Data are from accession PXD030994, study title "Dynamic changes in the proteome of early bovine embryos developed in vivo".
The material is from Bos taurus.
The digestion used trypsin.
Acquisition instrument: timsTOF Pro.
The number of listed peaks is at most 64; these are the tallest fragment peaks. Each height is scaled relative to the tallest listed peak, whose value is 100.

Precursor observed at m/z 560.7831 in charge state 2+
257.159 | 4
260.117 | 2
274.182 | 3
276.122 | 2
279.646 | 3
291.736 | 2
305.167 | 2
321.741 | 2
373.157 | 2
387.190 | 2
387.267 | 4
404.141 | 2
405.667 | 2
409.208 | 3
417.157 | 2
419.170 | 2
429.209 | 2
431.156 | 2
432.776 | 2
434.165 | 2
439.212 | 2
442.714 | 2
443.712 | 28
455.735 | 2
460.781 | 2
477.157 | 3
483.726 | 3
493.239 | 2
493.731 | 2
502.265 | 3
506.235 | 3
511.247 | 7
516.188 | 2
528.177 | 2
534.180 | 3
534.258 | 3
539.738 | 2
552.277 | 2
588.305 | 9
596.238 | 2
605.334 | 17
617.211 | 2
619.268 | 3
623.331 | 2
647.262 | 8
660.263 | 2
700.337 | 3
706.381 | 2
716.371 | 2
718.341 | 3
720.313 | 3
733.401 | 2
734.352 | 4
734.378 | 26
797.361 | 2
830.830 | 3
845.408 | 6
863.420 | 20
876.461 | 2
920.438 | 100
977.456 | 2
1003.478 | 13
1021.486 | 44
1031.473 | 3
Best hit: VTGEEW(+31.99)LVR [probable, 90%]
Modified residues: dioxidation on W6
Formula: C49H77N13O17
Theoretical neutral mass: 1119.5560 Da
Matched intensity: 65%
Source protein: Major vault protein (MVP, Q3SYU9)
Position in protein: 191-199
Protein's organism: Bos taurus
Neutral mass: 1119.552 Da
Stretches of unproven order: V8-R9
Explained peaks: y2-17 (257.159); y2 (274.182); y3 (387.267); internal TGEE (417.157); internal EEW(+31.99) (477.157); y8(2+) (511.247); internal GEEW(+31.99) (534.180); y4-17 (588.305); y4 (605.334); y5-18 (716.371); y5 (734.378); y6-18 (845.408); y6 (863.420); y7 (920.438); y8-18 (1003.478); y8 (1021.486)